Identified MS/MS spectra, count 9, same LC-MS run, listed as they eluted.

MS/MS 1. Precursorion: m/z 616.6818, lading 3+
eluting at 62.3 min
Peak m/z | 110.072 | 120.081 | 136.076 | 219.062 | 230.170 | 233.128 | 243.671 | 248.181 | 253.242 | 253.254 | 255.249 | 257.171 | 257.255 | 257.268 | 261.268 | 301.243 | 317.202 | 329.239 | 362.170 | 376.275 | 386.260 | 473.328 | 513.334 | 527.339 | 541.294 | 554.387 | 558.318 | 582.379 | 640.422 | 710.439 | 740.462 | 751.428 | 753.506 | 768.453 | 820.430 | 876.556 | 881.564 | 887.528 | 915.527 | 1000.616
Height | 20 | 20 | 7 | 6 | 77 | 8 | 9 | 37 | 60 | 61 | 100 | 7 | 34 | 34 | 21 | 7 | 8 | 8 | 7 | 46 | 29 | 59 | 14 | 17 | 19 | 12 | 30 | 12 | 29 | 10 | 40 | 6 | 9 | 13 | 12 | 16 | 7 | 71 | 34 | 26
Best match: [+229.1629]-GRDPLFLPC[+45.9877]TPK[+229.1629] (very likely)
Fragment assignments: F immonium = 120.081, whole tag = 230.170, y1 = 376.275, y2 = 473.328, b3-NH3 = 541.294, b3 = 558.318, a5 = 740.462, b5-NH3 = 751.428, b5 = 768.453, y5 = 820.430, a6 = 887.528, b6 = 915.527
Probable second peptide in the scan: [TMT6plex]-SPLLLQMNPIHK[TMT6plex] [z=3] - y2 = 513.334, b3 = 527.339, b4 = 640.422, b5 = 753.506, b6 = 881.564

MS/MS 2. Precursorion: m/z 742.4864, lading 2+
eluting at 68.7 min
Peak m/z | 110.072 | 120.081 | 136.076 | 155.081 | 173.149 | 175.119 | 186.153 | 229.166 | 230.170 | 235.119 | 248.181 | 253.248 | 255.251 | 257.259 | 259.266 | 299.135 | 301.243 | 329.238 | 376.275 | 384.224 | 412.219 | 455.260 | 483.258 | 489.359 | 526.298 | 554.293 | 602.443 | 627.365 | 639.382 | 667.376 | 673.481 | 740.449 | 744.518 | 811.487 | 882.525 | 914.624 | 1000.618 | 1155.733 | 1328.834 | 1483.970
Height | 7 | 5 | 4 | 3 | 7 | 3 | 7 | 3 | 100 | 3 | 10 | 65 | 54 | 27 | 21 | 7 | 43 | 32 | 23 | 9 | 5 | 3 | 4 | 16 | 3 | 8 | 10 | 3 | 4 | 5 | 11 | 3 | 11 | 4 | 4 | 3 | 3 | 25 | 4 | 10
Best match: [TMT6plex]-VPGSGIAALLK[TMT6plex] (near certain)
Formula: C63[13C]8H124N14[15N]2O17; Bonds covered: 8 of 10; Stretches of unproven order: P2-S4
Fragment assignments: whole tag = 230.170, int. PGSG = 299.135, a1 = 301.243, b1 = 329.238, y1 = 376.275, int. PGSGI = 412.219, int. PGSGIA = 483.258, y2 = 489.359, y3 = 602.443, b5 = 627.365, y4 = 673.481, b6 = 740.449, y5 = 744.518, b7 = 811.487, b8 = 882.525, y7 = 914.624, y10 = 1155.733

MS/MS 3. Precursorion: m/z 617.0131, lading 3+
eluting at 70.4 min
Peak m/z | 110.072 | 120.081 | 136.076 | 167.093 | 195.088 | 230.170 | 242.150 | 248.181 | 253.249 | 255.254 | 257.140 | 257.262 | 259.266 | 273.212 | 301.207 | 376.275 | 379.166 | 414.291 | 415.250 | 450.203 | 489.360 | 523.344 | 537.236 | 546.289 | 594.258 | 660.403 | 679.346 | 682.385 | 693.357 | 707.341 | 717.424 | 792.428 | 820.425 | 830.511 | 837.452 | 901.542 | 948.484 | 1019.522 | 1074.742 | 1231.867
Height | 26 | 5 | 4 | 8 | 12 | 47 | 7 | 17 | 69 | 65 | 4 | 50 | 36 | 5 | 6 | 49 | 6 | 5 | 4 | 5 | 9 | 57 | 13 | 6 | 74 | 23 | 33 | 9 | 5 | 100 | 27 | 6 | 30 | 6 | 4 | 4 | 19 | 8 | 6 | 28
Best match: [+229.1629]-C[+45.9877]ASGIIQAIGHFK[+229.1629] (very likely)
Fragment assignments: H immonium = 110.072, F immonium = 120.081, int. GH-CO = 167.093, int. GH = 195.088, whole tag = 230.170, int. IQ = 242.150, y1 = 376.275, b1 = 379.166, b2 = 450.203, y2 = 523.344, b3 = 537.236, b4 = 594.258, y3 = 660.403, a5 = 679.346, b5 = 707.341, y4 = 717.424, a6 = 792.428, b6 = 820.425, y5 = 830.511, y6 = 901.542, b7 = 948.484, b8 = 1019.522

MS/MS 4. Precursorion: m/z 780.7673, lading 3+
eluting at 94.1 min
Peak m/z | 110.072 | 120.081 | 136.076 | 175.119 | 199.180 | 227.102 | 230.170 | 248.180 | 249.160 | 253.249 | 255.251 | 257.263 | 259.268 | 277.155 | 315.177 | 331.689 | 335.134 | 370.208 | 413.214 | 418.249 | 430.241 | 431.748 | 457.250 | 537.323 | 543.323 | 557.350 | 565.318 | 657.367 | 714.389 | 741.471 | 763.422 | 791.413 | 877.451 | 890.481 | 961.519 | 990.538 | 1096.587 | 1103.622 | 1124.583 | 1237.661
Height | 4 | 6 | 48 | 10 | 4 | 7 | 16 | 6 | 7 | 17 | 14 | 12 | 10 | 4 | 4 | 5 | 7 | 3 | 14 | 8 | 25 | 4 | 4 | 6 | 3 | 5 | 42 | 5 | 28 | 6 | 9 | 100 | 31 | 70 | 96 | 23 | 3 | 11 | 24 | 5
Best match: [TMT6plex]-STFPEVAYLILYGNLPSAR (near certain)
Formula: C107[13C]4H171N24[15N]O30; Bonds covered: 14 of 18; Stretches of unproven order: S1-T2, P4-E5, P16-A18
Fragment assignments: F immonium = 120.081, Y immonium = 136.076, y1 = 175.119, int. PE = 227.102, whole tag = 230.170, int. YL-CO = 249.160, int. YL = 277.155, y3-H2O = 315.177, int. YGN = 335.134, y4-NH3 = 413.214, b2 = 418.249, y4 = 430.241, a3 = 537.323, y5 = 543.323, b3 = 565.318, y6 = 657.367, y7 = 714.389, a5 = 763.422, b5 = 791.413, y8 = 877.451, b6 = 890.481, b7 = 961.519, y9 = 990.538, a8 = 1096.587, y10 = 1103.622, b8 = 1124.583, b9 = 1237.661

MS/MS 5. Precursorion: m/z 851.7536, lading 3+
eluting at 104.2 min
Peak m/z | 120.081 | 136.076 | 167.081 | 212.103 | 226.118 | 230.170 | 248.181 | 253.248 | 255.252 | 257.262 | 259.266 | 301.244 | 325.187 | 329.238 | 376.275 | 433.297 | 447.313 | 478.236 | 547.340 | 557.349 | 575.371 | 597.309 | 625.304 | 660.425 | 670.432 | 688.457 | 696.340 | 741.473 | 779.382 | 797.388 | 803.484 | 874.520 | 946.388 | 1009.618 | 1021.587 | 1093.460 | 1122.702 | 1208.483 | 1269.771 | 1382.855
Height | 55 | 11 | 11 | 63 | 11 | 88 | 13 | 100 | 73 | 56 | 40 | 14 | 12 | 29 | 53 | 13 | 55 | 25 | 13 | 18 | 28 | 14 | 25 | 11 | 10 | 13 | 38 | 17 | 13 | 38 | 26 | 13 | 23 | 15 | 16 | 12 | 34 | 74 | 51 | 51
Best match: [+229.1629]-VC[+45.9877]FATC[+45.9877]FDPNIFADLQAK[+229.1629] (very likely)
Fragment assignments: F immonium = 120.081, int. PN = 212.103, whole tag = 230.170, a1 = 301.244, int. PNI = 325.187, b1 = 329.238, y1 = 376.275, y2 = 447.313, b2 = 478.236, y3 = 575.371, a3 = 597.309, b3 = 625.304, y4 = 688.457, b4 = 696.340, b5-H2O = 779.382, b5 = 797.388, y5 = 803.484, y6 = 874.520, b6 = 946.388, y7 = 1021.587, b7 = 1093.460, b8 = 1208.483

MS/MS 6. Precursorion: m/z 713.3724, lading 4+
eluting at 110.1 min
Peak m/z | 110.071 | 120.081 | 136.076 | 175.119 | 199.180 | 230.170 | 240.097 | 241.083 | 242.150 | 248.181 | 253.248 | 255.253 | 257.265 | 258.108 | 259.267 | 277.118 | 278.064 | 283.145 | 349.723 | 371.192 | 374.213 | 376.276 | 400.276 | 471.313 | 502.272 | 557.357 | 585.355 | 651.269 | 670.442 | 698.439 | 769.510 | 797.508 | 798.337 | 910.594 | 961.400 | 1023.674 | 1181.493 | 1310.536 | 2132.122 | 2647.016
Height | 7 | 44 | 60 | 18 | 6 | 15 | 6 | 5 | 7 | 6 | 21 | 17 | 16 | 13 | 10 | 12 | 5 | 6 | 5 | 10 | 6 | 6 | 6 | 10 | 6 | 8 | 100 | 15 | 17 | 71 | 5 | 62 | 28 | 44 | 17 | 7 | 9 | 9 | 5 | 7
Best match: [+229.1629]-LGANIVLIQELFEGYYFC[+45.9877]QAQR (very likely)
Fragment assignments: F immonium = 120.081, Y immonium = 136.076, y1 = 175.119, whole tag = 230.170, int. QE-H2O = 240.097, int. IQ = 242.150, int. QE = 258.108, int. FE = 277.118, int. C[+45.9877]Q = 278.064, int. IQE = 371.192, y3 = 374.213, b2 = 400.276, b3 = 471.313, y4 = 502.272, a4 = 557.357, b4 = 585.355, y5 = 651.269, a5 = 670.442, b5 = 698.439, a6 = 769.510, b6 = 797.508, y6 = 798.337, b7 = 910.594, y7 = 961.400, b8 = 1023.674, y9 = 1181.493, y10 = 1310.536

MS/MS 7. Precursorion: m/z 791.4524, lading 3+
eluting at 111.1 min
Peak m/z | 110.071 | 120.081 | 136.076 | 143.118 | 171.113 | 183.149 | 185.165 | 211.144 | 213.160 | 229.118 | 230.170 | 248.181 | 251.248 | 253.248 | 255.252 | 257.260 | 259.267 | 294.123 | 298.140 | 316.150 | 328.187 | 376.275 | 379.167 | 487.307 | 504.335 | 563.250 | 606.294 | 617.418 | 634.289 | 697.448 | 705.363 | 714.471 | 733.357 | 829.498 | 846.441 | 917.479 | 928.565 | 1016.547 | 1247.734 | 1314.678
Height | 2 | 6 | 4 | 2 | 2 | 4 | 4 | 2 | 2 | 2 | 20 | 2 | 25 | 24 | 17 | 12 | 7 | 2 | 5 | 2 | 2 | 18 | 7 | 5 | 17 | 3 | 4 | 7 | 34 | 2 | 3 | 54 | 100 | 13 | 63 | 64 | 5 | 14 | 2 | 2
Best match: [+229.1629]-C[+45.9877]PSAVLAVLDSLVDPLQK[+229.1629] (very likely)
Fragment assignments: int. AV-CO = 143.118, int. AV = 171.113, int. PL-CO = 183.149, int. VL-CO = 185.165, int. PL = 211.144, int. VL = 213.160, int. LD = 229.118, whole tag = 230.170, int. LDS-H2O = 298.140, int. LDS = 316.150, int. VLD = 328.187, y1 = 376.275, b1 = 379.167, y2-NH3 = 487.307, y2 = 504.335, b3 = 563.250, a4 = 606.294, y3 = 617.418, b4 = 634.289, y4-NH3 = 697.448, a5 = 705.363, y4 = 714.471, b5 = 733.357, y5 = 829.498, b6 = 846.441, b7 = 917.479, y6 = 928.565, b8 = 1016.547

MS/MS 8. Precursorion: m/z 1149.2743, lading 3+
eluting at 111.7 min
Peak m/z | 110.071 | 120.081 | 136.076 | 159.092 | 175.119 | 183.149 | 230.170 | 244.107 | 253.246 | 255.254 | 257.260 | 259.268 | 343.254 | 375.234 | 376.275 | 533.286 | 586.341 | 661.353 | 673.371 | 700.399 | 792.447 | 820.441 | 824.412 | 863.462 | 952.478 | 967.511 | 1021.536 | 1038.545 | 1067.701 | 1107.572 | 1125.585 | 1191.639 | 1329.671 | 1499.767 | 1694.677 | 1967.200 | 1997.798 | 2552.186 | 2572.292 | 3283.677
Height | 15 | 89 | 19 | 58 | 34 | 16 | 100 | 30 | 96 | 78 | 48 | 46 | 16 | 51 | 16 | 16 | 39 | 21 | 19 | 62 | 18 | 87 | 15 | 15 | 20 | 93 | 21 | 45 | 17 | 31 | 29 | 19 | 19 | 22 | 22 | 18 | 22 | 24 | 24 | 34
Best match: [TMT6plex]-LQDSFFASFGLGWLITNGAGLASYPIDTVR (near certain)
Formula: C158[13C]4H242N37[15N]O45; Bonds covered: 15 of 29; Stretches of unproven order: Q2-D3, F9-G10, L11-G12, W13-A19, G20-L21, A22-S23, P25-D27, T28-V29
Fragment assignments: F immonium = 120.081, Y immonium = 136.076, W immonium = 159.092, y1 = 175.119, whole tag = 230.170, int. GW = 244.107, b1 = 343.254, y3 = 375.234, b3 = 586.341, b4 = 673.371, y6 = 700.399, a5 = 792.447, b5 = 820.441, y7 = 863.462, b6 = 967.511, y9 = 1021.536, b7 = 1038.545, b8-H2O = 1107.572, b8 = 1125.585, y11 = 1191.639, b10 = 1329.671, b12 = 1499.767

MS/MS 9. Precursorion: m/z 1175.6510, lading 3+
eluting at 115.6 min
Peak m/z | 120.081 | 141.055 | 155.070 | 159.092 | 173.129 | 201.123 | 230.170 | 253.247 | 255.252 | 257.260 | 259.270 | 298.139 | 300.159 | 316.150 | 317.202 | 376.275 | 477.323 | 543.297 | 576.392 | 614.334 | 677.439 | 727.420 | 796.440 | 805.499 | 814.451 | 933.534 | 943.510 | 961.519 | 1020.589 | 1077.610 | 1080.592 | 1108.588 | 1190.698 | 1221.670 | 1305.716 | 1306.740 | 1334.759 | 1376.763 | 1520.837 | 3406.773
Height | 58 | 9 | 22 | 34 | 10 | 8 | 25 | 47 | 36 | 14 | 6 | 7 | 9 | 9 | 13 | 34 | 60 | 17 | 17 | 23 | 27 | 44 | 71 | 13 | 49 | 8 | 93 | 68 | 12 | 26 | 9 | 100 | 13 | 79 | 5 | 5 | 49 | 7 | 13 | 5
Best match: [TMT6plex]-SPEALSFFLLWSLDSILADLGSQQTVTK[TMT6plex] (near certain)
Formula: C157[13C]8H260N34[15N]2O48; Bonds covered: 20 of 27; Stretches of unproven order: P2-E3, S12-L17, S22-Q23
Fragment assignments: F immonium = 120.081, W immonium = 159.092, int. LS-CO = 173.129, int. LS = 201.123, whole tag = 230.170, int. PEA = 298.139, int. SLD = 316.150, b1 = 317.202, y1 = 376.275, y2 = 477.323, b3 = 543.297, y3 = 576.392, b4 = 614.334, y4 = 677.439, b5 = 727.420, b6-H2O = 796.440, y5 = 805.499, b6 = 814.451, b7-H2O = 943.510, b7 = 961.519, y7 = 1020.589, y8 = 1077.610, a8 = 1080.592, b8 = 1108.588, y9 = 1190.698, b9 = 1221.670, y10 = 1305.716, b10 = 1334.759, y11 = 1376.763, b11 = 1520.837

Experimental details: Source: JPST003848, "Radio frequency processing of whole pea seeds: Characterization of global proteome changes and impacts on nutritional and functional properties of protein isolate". Species sampled: Lathyrus oleraceus subsp. oleraceus. Sample details: material: seed protein isolate. Proteolysis was carried out with trypsin. Which instrument? Q Exactive.